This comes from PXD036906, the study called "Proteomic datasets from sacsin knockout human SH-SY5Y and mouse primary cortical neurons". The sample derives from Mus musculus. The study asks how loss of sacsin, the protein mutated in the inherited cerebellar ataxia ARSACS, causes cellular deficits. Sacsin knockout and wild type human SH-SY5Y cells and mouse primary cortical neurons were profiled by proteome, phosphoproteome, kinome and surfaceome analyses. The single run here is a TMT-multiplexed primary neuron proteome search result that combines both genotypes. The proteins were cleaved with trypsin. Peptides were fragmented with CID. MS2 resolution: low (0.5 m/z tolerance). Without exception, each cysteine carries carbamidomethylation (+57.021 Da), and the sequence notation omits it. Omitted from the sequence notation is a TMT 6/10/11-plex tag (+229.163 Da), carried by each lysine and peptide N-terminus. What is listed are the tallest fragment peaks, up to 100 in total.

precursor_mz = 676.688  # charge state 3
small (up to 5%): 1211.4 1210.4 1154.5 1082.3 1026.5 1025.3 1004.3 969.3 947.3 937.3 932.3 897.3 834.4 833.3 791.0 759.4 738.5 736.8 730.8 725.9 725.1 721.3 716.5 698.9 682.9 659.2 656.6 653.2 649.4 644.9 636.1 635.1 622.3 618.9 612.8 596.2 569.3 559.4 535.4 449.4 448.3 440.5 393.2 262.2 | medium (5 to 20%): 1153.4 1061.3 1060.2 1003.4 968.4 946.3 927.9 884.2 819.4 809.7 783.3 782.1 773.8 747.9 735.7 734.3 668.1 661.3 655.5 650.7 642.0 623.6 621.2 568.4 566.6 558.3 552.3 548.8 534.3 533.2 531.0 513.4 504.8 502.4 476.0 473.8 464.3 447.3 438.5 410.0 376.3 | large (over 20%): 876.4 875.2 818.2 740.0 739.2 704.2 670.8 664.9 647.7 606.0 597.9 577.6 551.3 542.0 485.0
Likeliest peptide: AVGTPGANAGGAGPGISAMSR - 0.99
Modified residues: only the fixed ones
Theoretical neutral mass: 2027.0421 Da
Share of listed intensity explained: 58%
Cleavages seen: 11 of 20
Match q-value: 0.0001
Source protein: Protein PRRC2A (Prrc2a, Q7TSC1)
Species: Mus musculus
Residues whose order the peaks leave open: A1-T4, P5-A7, G15-I16, S17-M19, S20-R21
Peak assignments:
473.8,y10++
502.4,y11++
513.4,b10++
531.0,y12++
542.0,b11++
551.3,y5
552.3,y5 isotope
558.3,b4
559.4,b4 isotope
566.6,y13++
577.6,b12++
606.0,b13++
670.8,p-H2O+++
704.2,y7-NH3
721.3,y7
735.7,y17++
739.2,b16++
773.8,b17-H2O++
783.3,b7
818.2,y8
875.2,y9
876.4,y9 isotope
884.2,b19++
897.3,b8
946.3,y10
947.3,y10 isotope
968.4,b9
969.3,b9 isotope
1003.4,y11
1004.3,y11 isotope
1060.2,y12
1061.3,y12 isotope
1082.3,b11
1153.4,b12
1154.5,b12 isotope
1210.4,b13
1211.4,b13 isotope